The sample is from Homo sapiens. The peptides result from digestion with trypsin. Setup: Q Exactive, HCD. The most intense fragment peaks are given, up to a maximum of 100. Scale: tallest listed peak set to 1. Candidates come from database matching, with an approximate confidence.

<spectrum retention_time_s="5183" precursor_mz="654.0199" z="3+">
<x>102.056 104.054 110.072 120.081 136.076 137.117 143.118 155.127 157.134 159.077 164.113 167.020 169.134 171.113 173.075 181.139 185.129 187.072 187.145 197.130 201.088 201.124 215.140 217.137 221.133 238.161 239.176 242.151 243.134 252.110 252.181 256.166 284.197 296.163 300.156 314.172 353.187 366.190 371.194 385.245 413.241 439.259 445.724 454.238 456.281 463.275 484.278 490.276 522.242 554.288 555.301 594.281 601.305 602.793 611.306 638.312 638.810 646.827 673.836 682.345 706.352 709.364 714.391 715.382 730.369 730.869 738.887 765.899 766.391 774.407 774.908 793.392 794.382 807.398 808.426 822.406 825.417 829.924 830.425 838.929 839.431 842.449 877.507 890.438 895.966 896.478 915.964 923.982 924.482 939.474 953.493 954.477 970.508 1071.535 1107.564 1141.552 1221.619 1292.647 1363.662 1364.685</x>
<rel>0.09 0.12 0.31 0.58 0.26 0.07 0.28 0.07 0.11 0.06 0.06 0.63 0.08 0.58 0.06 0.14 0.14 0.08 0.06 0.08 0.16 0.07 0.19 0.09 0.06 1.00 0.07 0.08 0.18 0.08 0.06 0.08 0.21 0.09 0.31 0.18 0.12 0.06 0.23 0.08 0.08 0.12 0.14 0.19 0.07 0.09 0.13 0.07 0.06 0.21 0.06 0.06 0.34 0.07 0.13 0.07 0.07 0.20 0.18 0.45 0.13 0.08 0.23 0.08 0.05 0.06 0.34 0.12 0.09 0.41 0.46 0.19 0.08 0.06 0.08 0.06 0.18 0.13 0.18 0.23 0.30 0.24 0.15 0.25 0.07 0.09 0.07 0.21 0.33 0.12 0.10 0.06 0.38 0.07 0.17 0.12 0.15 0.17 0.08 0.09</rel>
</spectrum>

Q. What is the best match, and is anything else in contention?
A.
1. LGLEALAANHQQLFTDGR(+6) [confident]

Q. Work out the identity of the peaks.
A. 238.161 -> y2 | 171.113 -> b2 | 120.081 -> imm F | 774.908 -> y14^2 13C | 682.345 -> y12^2 | 774.407 -> y14^2 | 970.508 -> y8 | 601.305 -> y5 | 738.887 -> y13^2 | 924.482 -> y17^2 13C | 110.072 -> imm H | 300.156 -> internal GLE | 839.431 -> y15^2 13C | 143.118 -> a2 | 842.449 -> y7 | 714.391 -> y6 | 371.194 -> internal GLEA | 838.929 -> y15^2 | 923.982 -> y17^2 | 284.197 -> b3 | 554.288 -> y9^2 | 646.827 -> y11^2 | 215.140 -> internal LE-CO | 454.238 -> y4 | 314.172 -> internal LEA | 243.134 -> internal LE | 825.417 -> y7-NH3 | 830.425 -> y15-H2O^2 13C | 673.836 -> y12-NH3^2 | 1107.564 -> y9 | 1292.647 -> y11 | 201.088 -> internal EA | 1221.619 -> y10 | 185.129 -> internal AL | 181.139 -> y1 | 484.278 -> b5 | 829.924 -> y15-H2O^2 | 611.306 -> y10^2 | 765.899 -> y14-NH3^2 | 353.187 -> y3 | 157.134 -> internal AL-CO | 102.056 -> imm E | 296.163 -> internal LEA-H2O | 242.151 -> internal QL | 256.166 -> internal ALA | 252.110 -> internal NH | 413.241 -> b4 | 385.245 -> a4 | 602.793 -> y10-NH3^2 | 456.281 -> a5 | 638.810 -> y11-NH3^2 13C | 638.312 -> y11-NH3^2 | 730.869 -> y13-NH3^2 13C | 164.113 -> y1-NH3 | 221.133 -> y2-NH3 | 730.369 -> y13-NH3^2

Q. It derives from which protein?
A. Tyrosine--tRNA ligase, mitochondrial (YARS2, Q9Y2Z4), residues 146 to 163.